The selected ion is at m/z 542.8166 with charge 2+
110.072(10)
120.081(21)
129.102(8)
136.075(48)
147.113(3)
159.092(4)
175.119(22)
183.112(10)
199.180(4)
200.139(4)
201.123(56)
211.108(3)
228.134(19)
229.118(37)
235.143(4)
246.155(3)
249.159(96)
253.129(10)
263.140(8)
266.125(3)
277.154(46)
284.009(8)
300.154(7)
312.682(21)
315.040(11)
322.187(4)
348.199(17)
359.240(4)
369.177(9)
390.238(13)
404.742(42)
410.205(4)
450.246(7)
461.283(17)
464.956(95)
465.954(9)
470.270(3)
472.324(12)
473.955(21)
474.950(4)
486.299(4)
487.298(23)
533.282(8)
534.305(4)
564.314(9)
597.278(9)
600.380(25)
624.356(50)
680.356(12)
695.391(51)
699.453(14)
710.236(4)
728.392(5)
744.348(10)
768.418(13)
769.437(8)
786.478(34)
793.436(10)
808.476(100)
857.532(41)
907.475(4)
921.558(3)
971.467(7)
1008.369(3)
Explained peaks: 110.072: immonium H, 136.075: immonium Y, 175.119: y1, 246.155: y2, 249.159: a2, 266.125: internal-HQ, 277.154: b2, 312.682: y5++, 322.187: internal-LAH, 348.199: y6++, 359.240: y3, 390.238: b3, 404.742: y7++, 450.246: internal-LAHQ, 470.270: y4-NH3, 487.298: y4, 534.305: precursor-NH3++, 624.356: y5, 695.391: y6, 808.476: y7, 921.558: y8
Proposed sequence: YILAHQLAR (0.99)
Modifications: none | Molecular formula: C50H81N15O12 | Calculated mass: 1083.6189 Da | Backbone bonds with an ion: 8 of 8 | Measured neutral mass: 1083.619 Da | Residues whose order the peaks leave open: none

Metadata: Biological source: Homo sapiens. The data were collected using HCD fragmentation.